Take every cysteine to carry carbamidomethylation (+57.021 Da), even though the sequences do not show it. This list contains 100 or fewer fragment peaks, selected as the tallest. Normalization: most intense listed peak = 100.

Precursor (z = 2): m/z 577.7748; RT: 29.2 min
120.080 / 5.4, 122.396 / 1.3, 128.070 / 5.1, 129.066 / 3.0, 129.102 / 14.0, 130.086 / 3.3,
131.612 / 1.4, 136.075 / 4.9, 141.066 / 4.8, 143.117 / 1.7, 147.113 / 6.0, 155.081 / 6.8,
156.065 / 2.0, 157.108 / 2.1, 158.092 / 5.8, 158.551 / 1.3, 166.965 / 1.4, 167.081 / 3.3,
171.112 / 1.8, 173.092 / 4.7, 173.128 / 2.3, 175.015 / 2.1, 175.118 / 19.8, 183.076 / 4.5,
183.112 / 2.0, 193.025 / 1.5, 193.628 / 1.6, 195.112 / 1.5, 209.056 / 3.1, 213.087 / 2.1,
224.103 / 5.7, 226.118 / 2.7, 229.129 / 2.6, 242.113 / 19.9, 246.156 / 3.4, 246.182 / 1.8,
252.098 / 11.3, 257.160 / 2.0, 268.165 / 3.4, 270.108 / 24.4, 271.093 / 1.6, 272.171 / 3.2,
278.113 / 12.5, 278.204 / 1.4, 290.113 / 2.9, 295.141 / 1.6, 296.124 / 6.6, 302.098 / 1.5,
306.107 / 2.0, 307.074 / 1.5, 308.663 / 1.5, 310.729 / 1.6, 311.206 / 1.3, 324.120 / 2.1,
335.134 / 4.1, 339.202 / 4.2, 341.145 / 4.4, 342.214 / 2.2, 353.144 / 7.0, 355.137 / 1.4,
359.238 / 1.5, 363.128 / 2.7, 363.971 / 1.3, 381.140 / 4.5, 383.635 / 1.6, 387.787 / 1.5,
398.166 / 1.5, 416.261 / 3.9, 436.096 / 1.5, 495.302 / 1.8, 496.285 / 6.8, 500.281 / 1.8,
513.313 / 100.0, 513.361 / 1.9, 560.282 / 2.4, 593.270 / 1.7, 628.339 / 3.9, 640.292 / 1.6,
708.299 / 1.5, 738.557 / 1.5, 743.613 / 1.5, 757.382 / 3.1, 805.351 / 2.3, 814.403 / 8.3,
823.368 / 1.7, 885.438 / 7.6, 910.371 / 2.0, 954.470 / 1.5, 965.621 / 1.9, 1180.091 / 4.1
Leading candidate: (+26)-ENAGEDPGLAR
Probability correct: 90%
Modifications: an acetaldehyde adduct on the N-terminus
Monoisotopic mass: 1153.5364 Da
Share of listed intensity explained: 62%
Cleavages seen: 10 of 10
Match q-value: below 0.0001
Residues whose order the peaks leave open: none
Identified fragments:
ion	m/z
a1	128.07
internal AG	129.07
internal GL-CO	143.12
internal PG	155.08
b1	156.07
y1-H2O	157.11
y1-NH3	158.09
internal GL	171.11
y1	175.12
internal DP	213.09
y2-NH3	229.13
a2	242.11
y2	246.16
b2-H2O	252.10
y5++	257.16
internal PGL	268.17
b2	270.11
internal GED	302.10
b3-NH3	324.12
internal PGLA	339.20
b3	341.15
y3-NH3	342.21
y3	359.24
b4-NH3	381.14
b4	398.17
y4	416.26
y5-NH3	496.29
y5	513.31
y6	628.34
y7	757.38
y8	814.40
y9	885.44

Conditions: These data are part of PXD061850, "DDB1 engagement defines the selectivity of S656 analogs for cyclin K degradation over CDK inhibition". The biological source of the sample is Homo sapiens. Recorded for this sample: strain: OCI-AML5; material: cells. The proteins had been digested by trypsin. The instrument was Q Exactive HF, and the fragmentation method was HCD.